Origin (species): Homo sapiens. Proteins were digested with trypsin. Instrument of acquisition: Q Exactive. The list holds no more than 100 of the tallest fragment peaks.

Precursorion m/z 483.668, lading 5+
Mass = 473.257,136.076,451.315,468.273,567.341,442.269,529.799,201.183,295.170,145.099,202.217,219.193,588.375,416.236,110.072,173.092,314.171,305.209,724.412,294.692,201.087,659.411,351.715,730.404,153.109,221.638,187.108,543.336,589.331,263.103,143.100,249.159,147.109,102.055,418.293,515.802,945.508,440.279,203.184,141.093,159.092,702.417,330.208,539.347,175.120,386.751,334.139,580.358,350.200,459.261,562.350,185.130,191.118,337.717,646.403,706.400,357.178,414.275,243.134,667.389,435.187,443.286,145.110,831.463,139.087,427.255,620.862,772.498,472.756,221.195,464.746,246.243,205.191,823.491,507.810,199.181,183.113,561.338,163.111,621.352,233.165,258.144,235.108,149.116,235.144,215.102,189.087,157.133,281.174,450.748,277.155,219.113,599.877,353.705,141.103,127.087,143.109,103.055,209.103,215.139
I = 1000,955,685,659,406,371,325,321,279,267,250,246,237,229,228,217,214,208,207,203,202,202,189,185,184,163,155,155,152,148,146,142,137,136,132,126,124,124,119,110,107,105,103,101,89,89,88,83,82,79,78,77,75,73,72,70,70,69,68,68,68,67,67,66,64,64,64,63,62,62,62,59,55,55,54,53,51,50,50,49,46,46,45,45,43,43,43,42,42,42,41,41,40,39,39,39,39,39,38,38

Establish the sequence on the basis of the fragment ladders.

The precursor ion (m/z 483.668, charge 5+) has a neutral mass of 2413.304 Da.

From the C-terminus, the y series, with water plus one proton (19.018) as its origin:
y1 451.315: +432.297 = K(+304.21)
y2 580.358: +129.043 = E
y3 667.389: +87.031 = S
y4 724.412: +57.023 = G
y5 823.491: +99.079 = V
End of the y ladder to MH+: 1590.82 = unidentified residues

Start at 1.007 (a proton) and follow the b series from the N-terminus:
b1 442.269: +441.262 = H with the terminal +304.21
b2 589.331: +147.062 = F
b3 702.417: +113.086 = L/I
b4 831.463: +129.046 = E
b5 945.508: +114.045 = N

b 945.508 plus y 823.491 differs from the neutral mass plus two protons by 646.32 = unidentified residues

Together the steps give (itraq8)-HFLEN{646.32}VGSEK(itraq8), with each open stretch written as its mass. Any L could be I.

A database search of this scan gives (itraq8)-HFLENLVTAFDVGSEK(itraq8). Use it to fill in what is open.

646.32 Da is LVTAFD, whose residues add up to 646.333.
Whole peptide: calculated 2413.310 Da, measured 2413.304.

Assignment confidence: firm, 99%
Annotated peaks:
y1	451.315
y2	580.358
y3	667.389
y4	724.412
y5	823.491
b1	442.269
b1 2+	221.638
b2	589.331
b2 2+	295.170
b3	702.417
b3 2+	351.715
b4	831.463
b4 2+	416.236
b5	945.508
b5 2+	473.257
b6 2+	529.799
y2-H2O	562.350
y4-H2O	706.400
y4-H2O 2+	353.705
b5-NH3 2+	464.746
b10-NH3 2+	730.404
a1	414.275
a2	561.338
internal AFD	334.139
internal LEN	357.178
internal TAFD	435.187
E immonium	102.055
H immonium	110.072
cleaved tag	305.209